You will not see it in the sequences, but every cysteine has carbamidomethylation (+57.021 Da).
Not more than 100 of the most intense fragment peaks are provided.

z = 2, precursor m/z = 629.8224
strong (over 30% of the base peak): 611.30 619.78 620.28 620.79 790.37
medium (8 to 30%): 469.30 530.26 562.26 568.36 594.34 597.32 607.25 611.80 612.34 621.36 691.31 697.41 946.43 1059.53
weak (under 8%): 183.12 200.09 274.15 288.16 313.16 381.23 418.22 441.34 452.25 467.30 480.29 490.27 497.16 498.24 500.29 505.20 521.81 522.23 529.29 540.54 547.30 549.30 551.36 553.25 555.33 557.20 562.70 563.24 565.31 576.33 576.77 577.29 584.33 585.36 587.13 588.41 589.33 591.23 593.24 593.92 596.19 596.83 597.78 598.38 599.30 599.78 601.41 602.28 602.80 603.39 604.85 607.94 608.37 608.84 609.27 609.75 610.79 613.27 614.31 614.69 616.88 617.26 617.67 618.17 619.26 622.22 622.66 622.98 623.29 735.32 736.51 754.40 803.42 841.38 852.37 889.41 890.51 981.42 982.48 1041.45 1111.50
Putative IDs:
1. AQIGVVEGSNER (confidence 99%)
Modifications: none | Formula: C51H87N17O20 | Monoisotopic mass: 1257.6313 Da | Error: -0.9 ppm | Explained intensity: 34%
Interpreted peaks:
| m/z | ion |
|---|---|
| 418.22 | y3 |
| 505.20 | y4 |
| 562.26 | y5 |
| 691.31 | y6 |
| 790.37 | y7 |
| 889.41 | y8 |
| 946.43 | y9 |
| 1059.53 | y10 |
| 530.26 | y10^2 |
| 594.34 | y11^2 |
| 200.09 | b2 |
| 313.16 | b3 |
| 469.30 | b5 |
| 568.36 | b6 |
| 697.41 | b7 |
| 754.40 | b8 |
| 841.38 | b9 |
| 183.12 | b2-17 |
| 452.25 | b5-17 |
| 551.36 | b6-17 |
| 441.34 | a5 |
| 620.79 | parent-18^2 |
| 890.51 | y8 iso1 |

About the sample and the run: Digestion was done with trypsin. Fragments were measured at unit resolution, so match them within 0.5 m/z.